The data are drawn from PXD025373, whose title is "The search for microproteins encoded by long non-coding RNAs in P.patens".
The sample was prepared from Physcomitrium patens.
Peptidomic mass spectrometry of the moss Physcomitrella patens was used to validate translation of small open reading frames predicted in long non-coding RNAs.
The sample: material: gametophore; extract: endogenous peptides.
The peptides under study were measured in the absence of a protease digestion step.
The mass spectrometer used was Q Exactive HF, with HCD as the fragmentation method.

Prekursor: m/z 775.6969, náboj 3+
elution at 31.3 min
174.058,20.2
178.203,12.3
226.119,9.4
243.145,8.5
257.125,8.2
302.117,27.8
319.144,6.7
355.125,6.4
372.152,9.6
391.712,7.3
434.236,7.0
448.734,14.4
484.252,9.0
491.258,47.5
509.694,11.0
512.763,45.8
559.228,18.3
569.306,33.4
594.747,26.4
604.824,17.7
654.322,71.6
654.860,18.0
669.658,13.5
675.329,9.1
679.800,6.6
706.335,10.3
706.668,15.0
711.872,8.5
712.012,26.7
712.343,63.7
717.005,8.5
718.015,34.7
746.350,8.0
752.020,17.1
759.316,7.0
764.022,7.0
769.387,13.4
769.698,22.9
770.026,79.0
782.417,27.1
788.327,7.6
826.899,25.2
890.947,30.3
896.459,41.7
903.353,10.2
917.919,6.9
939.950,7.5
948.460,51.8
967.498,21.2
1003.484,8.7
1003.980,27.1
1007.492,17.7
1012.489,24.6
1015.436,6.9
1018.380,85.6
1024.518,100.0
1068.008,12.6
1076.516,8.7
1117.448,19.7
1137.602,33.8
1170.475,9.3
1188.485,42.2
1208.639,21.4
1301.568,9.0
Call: [+42.0106]-MQQDKDDDVALGANKYGTRSA
Estimated confidence: secure
PTMs: acetylation on the N-terminus | Monoisotopic mass: 2324.0703 Da | Bond coverage: 17 of 20 | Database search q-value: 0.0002 | Source protein: Uncharacterized protein (LOC112281367, A9SPX3) | Protein positions: 1-21 | Species: Physcomitrium patens | Precursor neutral mass: 2324.069 Da | Order not shown by the fragments: T18-A21
Explained peaks: 1024.52 y10; 1018.38 b8; 770.03 precursor-NH3³⁺; 654.32 y6; 948.46 y18²⁺; 491.26 y5; 512.76 y10²⁺; 1188.49 b10; 896.46 y8; 718.02 y20³⁺; 1137.60 y11; 569.31 y11²⁺; 890.95 y17²⁺; 302.12 b2; 1003.98 y19-NH3²⁺; 782.42 y7; 594.75 b10²⁺; 826.90 y16²⁺; 1012.49 y19²⁺; 769.70 precursor-H2O³⁺; 1208.64 y12; 967.50 y9; 174.06 b1; 1117.45 b9; 559.23 b9²⁺; 604.82 y12²⁺; 1007.49 y10-NH3; 448.73 y8²⁺; 769.39 y15²⁺; 1068.01 y20-NH3²⁺; 509.69 b8²⁺; 903.35 b7; 372.15 QQD internal; 1170.48 b10-H2O; 675.33 y19³⁺; 1301.57 b11; 484.25 y9²⁺; 1003.48 y19-H2O²⁺; 1076.52 y20²⁺; 711.87 y14²⁺; 243.15 NK internal; 257.13 QQ internal; 788.33 b6; 939.95 y18-NH3²⁺; 391.71 y7²⁺; 434.24 y4; 917.92 b16²⁺; 679.80 b12²⁺